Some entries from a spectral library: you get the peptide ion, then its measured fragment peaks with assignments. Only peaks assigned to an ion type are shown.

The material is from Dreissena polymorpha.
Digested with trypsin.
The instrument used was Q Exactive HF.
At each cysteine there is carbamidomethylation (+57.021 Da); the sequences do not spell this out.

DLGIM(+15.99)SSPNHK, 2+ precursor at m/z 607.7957
84.081[2329] <imm(K-NH3)>
86.097[10000] <imm(L/I)>
110.072[2659] <imm(H)>
129.102[3311] <y1-H2O+>
130.086[1914] <y1-NH3+>
143.118[3066] <internal LG-CO>
147.113[2421] <y1+>
171.112[942] <internal LG>
201.123[8809] <a2+>
229.118[4365] <b2+>
235.076[322] <internal M(+15.99)S>
266.162[345] <y2-H2O+>
284.171[1764] <y2+>
286.139[7119] <b3+>
318.148[1050] <internal GIM(+15.99)>
371.230[901] <a4+>
376.688[405] <y7-CH4SO++>
399.222[399] <b4+>
408.685[2140] <y7++>
433.232[273] <y8-CH4SO++>
465.231[374] <y8++>
478.238[331] <y4-NH3+>
493.737[817] <y9++>
495.269[3076] <y4+>
550.282[310] <y10++>
582.298[1332] <y5+>
652.308[319] <y6-NH3+>
669.332[4485] <y6+>
752.368[4084] <y7-CH4SO+>
799.346[321] <y7-NH3+>
816.367[5630] <y7+>
865.454[288] <y8-CH4SO+>
922.473[1373] <y9-CH4SO+>
986.471[1087] <y9+>
Probability: 99%

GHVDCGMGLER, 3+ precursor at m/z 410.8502
86.097[3423] <imm(L/I)>
102.056[545] <imm(E)>
104.053[6445] <imm(M)>
110.072[2147] <imm(H)>
143.118[1835] <internal GL-CO>
158.092[470] <y1-NH3+>
171.113[612] <internal GL>
175.119[5039] <y1+>
195.088[3352] <b2+>
287.133[759] <y2-NH3+>
294.155[859] <b3+>
304.162[1909] <y2+>
409.183[701] <b4+>
417.244[880] <y3+>
474.268[10000] <y4+>
598.237[766] <a6+>
605.308[1528] <y5+>
626.240[2935] <b6+>
Probability: 99%

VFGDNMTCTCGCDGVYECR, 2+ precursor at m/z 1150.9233
158.092[262] <y1-NH3+>
175.119[2144] <y1+>
219.149[3938] <a2+>
247.144[2037] <b2+>
318.122[379] <y2-NH3+>
320.124[1343] <internal FGD>
335.150[6025] <y2+>
419.191[699] <b4+>
446.179[394] <y3-H2O+>
464.192[3706] <y3+>
516.207[665] <b5-NH3+>
627.256[7974] <y4+>
647.255[285] <b6-NH3+>
726.328[755] <y5+>
748.298[837] <b7-NH3+>
766.316[775] <y6-NH3+>
783.345[10000] <y6+>
898.371[2639] <y7+>
1058.393[1412] <y8+>
1115.424[6890] <y9+>
1258.429[768] <y10-NH3+>
1275.452[6074] <y10+>
1358.484[409] <y11-H2O+>
1376.502[6626] <y11+>
1519.519[726] <y12-NH3+>
1536.533[7778] <y12+>
1619.556[323] <y13-H2O+>
1620.547[359] <y13-NH3+>
1637.584[6460] <y13+>
1768.631[1699] <y14+>
Probability: 90%

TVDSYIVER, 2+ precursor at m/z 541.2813
84.045[912] <imm(E-H2O)>
86.097[2820] <imm(L/I)>
102.055[260] <imm(E)>
112.087[271] <imm(R-NH3)>
136.076[6011] <imm(Y)>
173.128[10000] <a2+>
175.119[2317] <y1+>
201.123[1531] <b2+>
287.137[238] <y2-NH3+>
304.160[216] <y2+>
348.119[392] <internal DSY-H2O>
366.130[410] <internal DSY>
386.207[261] <y3-NH3+>
403.228[567] <y3+>
516.311[895] <y4+>
679.378[406] <y5+>
760.395[302] <b7-H2O+>
766.414[1674] <y6+>
881.438[5903] <y7+>
Probability: 99%